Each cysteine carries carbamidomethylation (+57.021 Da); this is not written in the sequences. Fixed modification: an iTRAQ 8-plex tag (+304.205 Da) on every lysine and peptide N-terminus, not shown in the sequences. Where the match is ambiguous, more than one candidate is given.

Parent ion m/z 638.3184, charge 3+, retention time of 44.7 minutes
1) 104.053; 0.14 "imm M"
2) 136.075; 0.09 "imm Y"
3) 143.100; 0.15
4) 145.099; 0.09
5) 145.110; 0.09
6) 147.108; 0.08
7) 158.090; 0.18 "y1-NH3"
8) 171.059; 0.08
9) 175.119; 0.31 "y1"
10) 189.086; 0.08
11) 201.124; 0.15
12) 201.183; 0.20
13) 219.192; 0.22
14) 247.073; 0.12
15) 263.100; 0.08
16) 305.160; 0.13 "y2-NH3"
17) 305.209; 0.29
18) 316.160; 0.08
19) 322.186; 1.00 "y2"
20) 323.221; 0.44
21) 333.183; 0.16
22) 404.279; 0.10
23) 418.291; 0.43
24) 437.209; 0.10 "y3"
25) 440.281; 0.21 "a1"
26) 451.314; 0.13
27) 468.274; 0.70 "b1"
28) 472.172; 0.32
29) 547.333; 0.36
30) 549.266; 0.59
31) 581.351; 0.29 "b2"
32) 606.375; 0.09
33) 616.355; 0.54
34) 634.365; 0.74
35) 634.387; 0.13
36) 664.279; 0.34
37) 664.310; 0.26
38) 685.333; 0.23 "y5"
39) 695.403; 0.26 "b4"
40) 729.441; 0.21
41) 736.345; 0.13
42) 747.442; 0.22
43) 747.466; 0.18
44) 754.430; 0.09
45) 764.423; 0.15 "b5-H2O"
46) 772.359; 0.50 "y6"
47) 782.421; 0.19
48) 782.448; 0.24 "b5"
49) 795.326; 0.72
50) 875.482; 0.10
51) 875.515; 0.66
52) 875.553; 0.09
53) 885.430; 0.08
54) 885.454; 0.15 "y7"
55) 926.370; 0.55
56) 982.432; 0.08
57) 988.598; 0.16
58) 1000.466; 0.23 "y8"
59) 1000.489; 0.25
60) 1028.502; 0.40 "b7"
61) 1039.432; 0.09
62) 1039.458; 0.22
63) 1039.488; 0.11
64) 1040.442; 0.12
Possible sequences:
1. YLGGSMDLSTFDFR 99%
Precursor mass error: -0.5 ppm
Matched intensity: 33%
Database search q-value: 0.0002
Source protein: Methyl-CpG-binding domain protein 3 (Mbd3, Q9Z2D8)
Residues: 52-65
Taxon: Mus musculus
Neutral mass: 1911.933 Da
Another precursor seems to contribute: IESIQLMMDSETGR [z=3] - 634.37 (b3) | 795.33 (y7) | 875.52 (b5) | 926.37 (y8) | 988.60 (b6) | 1039.46 (y9)

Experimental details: Source organism: Mus musculus. Sample details: material: cultured fibroblast cells; time: 24 h treatment; medium: DMEM with 10% fetal bovine serum; mixed in run: normal NIH-3T3 and Ras-transformed NIH-3T3 cells treated with vehicle (DMSO), geldanamycin, PU-H71 or pochoxime A. The proteins were cleaved with trypsin. Recorded on TripleTOF 5600.